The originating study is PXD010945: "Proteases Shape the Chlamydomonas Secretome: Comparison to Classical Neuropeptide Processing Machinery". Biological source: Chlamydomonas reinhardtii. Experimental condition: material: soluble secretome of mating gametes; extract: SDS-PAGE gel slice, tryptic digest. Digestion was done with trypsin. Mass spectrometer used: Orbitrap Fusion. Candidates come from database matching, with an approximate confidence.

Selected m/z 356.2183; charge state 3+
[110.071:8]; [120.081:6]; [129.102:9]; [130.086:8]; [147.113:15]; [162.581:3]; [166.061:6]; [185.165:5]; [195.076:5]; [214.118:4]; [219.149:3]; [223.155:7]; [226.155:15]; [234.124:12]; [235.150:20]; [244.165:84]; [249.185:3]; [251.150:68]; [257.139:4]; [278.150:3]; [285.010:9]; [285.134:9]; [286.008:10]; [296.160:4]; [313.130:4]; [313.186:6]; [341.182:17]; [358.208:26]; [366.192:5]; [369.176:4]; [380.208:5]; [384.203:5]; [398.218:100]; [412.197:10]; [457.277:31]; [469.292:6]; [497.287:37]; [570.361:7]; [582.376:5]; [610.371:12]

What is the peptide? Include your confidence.
LHFVLVNPK
ID confidence: 0.99
Other candidates: -

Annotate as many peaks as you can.
110.071 imm. H, 120.081 imm. F, 129.102 y(1)-H2O, 130.086 y(1)-NH3, 147.113 y(1), 214.118 int(VN), 223.155 a(2), 226.155 y(2)-H2O, 244.165 y(2), 251.150 b(2), 257.139 int(HF-CO), 285.134 int(HF), 341.182 y(3)-NH3, 358.208 y(3), 380.208 b(3)-H2O, 384.203 int(HFV), 398.218 b(3), 457.277 y(4), 469.292 a(4), 497.287 b(4), 570.361 y(5), 582.376 a(5), 610.371 b(5)

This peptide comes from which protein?
Homoserine kinase (CHLRE_02g082250v5, A8I826), residues 217 to 225.